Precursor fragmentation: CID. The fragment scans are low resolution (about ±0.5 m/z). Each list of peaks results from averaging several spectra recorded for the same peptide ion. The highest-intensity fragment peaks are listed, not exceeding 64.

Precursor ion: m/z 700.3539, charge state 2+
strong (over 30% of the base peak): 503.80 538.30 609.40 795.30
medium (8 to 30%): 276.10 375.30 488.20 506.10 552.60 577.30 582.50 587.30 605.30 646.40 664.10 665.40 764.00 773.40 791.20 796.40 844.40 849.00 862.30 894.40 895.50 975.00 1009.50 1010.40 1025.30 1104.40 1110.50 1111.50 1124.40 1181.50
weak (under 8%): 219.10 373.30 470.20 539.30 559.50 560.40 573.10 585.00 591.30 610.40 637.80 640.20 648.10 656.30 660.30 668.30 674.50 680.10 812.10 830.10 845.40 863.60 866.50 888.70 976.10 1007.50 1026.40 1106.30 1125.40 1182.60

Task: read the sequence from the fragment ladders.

The precursor has m/z 700.3539 and charge 2+, which gives a neutral mass of 1398.693 Da.

y ladder from the C-terminus, baseline water + proton = 19.018:
y2 276.10: +257.08 = a gap, perhaps A + W, or E + K/Q, or R + T
y3 375.30: +99.20 = V
y4 538.30: +163.00 = Y
y5 609.40: +71.10 = A
y6 795.30: +185.90 = W
y7 894.40: +99.10 = V
y8 1009.50: +115.10 = D
y9 1110.50: +101.00 = T
y10 1181.50: +71.00 = A
How far from the last y ion to MH+? 218.20 = a gap, perhaps A + F, or A + M(+15.99), or C + D, or M + S

The b ladder begins at 1.007 (a proton) and is read from the N-terminus:
b2 219.10: +218.09 = a gap, perhaps A + F, or A + M(+15.99), or C + D, or M + S
b 506.10: +287.00 = a gap, perhaps M + R, or T + W
b 605.30: +99.20 = V
b 791.20: +185.90 = W
b 862.30: +71.10 = A
b 1025.30: +163.00 = Y
b 1124.40: +99.10 = V
Remainder from the last b ion to MH+ minus water: 257.29 = a gap, perhaps A + W, or E + K/Q, or R + T

The steps fix [218.09]ATDVWAYV[257.08], where a mass stands for residues that they leave open.

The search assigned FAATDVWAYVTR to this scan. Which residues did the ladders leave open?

The gap of 218.09 is FA, calculated 218.106.
The gap of 257.08 is TR, calculated 257.149.
Total: 1398.693 Da calculated, 1398.693 Da from the precursor.

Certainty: secure
Ions assigned: 219.10 [b2], 276.10 [y2], 373.30 [b4-H2O], 375.30 [y3], 488.20 [b5-H2O], 506.10 [b5], 538.30 [y4], 539.30 [y4 13C], 587.30 [b6-H2O], 605.30 [b6], 609.40 [y5], 610.40 [y5 13C], 773.40 [b7-H2O], 791.20 [b7], 795.30 [y6], 796.40 [y6 13C], 844.40 [b8-H2O], 845.40 [b8-H2O 13C], 862.30 [b8], 894.40 [y7], 895.50 [y7 13C], 1007.50 [b9-H2O], 1009.50 [y8], 1010.40 [y8 13C], 1025.30 [b9], 1026.40 [b9 13C], 1110.50 [y9], 1111.50 [y9 13C], 1124.40 [b10], 1125.40 [b10 13C], 1181.50 [y10], 1182.60 [y10 13C]